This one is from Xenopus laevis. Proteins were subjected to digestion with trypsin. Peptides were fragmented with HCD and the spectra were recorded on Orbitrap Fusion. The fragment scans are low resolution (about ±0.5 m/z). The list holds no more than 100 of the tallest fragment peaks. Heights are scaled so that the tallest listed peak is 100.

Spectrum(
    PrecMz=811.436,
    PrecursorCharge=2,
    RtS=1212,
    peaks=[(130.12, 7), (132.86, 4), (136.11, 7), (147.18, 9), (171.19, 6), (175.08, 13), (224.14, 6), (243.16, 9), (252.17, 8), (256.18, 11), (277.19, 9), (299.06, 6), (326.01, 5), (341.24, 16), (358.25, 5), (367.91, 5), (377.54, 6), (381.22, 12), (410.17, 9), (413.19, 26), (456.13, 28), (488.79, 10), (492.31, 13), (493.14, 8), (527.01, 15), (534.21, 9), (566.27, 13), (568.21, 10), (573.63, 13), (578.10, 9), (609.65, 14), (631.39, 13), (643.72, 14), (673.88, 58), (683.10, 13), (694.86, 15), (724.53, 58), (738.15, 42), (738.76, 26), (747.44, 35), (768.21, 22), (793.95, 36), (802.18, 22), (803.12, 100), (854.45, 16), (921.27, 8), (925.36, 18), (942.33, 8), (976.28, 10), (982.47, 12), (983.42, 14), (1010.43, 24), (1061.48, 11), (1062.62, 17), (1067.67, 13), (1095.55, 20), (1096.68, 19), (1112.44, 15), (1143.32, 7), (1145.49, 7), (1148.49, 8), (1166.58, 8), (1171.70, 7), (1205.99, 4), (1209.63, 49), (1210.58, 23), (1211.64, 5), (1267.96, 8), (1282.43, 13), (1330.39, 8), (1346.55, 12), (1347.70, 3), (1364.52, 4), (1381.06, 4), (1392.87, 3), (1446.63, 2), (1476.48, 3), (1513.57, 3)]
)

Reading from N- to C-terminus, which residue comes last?
Residue: lysine (K).

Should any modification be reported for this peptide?
None to report.

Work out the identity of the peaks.
y1 +K = 147.18, y3 +HE = 413.19, y7 = 768.21, y9 +IE = 1010.43, y11 +GV = 1166.58, b3 +AIR = 341.24, b4 +D = 456.13, b8 = 854.45, b9 +A = 925.36, b10 +G = 982.47, b11 +I = 1095.55, b12 +N = 1209.63, b13 +H = 1346.55, b13++ = 673.88, b14++ +E = 738.15, y1-NH3 = 130.12, y11-H2O = 1148.49, parent-H2O++ = 802.18, b12 M+1 = 1210.58, b13 M+1 = 1347.70

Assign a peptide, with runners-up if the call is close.
AIRDGVIEAGINHEK
Chance of being right: 98%

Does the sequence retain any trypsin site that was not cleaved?
n = 1; after R3.

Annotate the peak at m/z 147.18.
m/z 147.18 = y1; the last residue (K), charge 1+.